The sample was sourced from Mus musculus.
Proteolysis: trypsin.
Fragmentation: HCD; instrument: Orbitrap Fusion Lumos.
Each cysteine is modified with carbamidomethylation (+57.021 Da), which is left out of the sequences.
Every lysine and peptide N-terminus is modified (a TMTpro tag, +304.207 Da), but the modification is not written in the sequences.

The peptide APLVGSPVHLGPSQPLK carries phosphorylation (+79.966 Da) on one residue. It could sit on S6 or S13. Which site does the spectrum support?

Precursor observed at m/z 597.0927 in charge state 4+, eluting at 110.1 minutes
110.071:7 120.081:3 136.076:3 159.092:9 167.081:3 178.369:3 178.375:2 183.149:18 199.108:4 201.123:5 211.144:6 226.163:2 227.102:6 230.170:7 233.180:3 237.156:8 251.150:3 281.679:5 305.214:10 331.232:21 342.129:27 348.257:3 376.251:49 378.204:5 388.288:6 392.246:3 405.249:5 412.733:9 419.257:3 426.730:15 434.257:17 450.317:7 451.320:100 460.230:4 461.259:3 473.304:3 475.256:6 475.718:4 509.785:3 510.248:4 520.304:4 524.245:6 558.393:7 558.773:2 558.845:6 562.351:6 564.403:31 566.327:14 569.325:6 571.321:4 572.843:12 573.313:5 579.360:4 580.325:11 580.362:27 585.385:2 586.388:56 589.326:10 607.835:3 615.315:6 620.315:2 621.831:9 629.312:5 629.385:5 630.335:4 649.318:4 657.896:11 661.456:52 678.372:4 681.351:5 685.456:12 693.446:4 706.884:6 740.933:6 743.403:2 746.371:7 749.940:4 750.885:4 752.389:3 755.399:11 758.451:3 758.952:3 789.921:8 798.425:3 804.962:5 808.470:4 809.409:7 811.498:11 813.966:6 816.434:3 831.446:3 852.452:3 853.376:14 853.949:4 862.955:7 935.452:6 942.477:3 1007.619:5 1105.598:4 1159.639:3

Ion(s) b9 2+ at 621.831, b10 2+ at 678.372 and b11 2+ at 706.884: match for S6, no match for S13. The modified site is S6, giving APLVGS[Phospho]PVHLGPSQPLK.

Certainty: 0.99
Matched peaks:
110.071	immonium H
183.149	internal PL-CO
211.144	internal PL
226.163	y1 2+
251.150	internal HL
305.214	tag ion
331.232	y3 2+
348.257	a1
376.251	b1
451.320	y1
473.304	b2
558.393	a3
564.403	y2
572.843	b9-H3PO4 2+
586.388	b3
621.831	b9 2+
629.385	b10-H3PO4 2+
657.896	b11-H3PO4 2+
661.456	y3
678.372	b10 2+
685.456	b4
706.884	b11 2+
749.940	b13-H3PO4 2+
789.921	b13-H2O 2+
811.498	b6-H3PO4
813.966	b14-H3PO4 2+
853.949	b14-H2O 2+
862.955	b14 2+
1007.619	b8-H3PO4
1105.598	b8